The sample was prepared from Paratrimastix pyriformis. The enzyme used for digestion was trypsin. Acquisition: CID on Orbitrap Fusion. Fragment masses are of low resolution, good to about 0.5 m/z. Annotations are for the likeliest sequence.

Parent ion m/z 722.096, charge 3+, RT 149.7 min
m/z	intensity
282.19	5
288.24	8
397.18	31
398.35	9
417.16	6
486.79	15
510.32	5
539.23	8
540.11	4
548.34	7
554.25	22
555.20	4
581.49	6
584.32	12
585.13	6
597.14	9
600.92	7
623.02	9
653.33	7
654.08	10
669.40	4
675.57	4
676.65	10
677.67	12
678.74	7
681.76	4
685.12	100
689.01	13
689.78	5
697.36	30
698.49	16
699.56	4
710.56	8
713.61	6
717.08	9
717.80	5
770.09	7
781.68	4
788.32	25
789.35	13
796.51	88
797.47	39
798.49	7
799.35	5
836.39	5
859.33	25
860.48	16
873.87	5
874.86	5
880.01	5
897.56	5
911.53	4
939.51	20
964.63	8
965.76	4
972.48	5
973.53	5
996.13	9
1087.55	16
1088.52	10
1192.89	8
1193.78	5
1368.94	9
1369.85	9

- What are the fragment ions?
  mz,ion
685.12,y12²⁺
796.51,b6
797.47,b6 isotope
697.36,b5
788.32,y6
859.33,y7
554.25,y4
939.51,b16²⁺
1087.55,y9
860.48,y7 isotope
698.49,b5 isotope
486.79,y8²⁺
789.35,y6 isotope
689.01,b12²⁺
584.32,b4
1088.52,y9 isotope
597.14,b10²⁺
539.23,b9²⁺
288.24,y2
964.63,b8
653.33,b11²⁺
600.92,y10²⁺
417.16,y3
585.13,b4 isotope
972.48,y8
965.76,b8 isotope
911.53,y17²⁺
555.20,y4 isotope
669.40,a5

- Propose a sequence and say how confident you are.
  (+229.16)-LLAGLVPAIDLAAYHELR
Reliability: 0.99
Runners-up: nothing close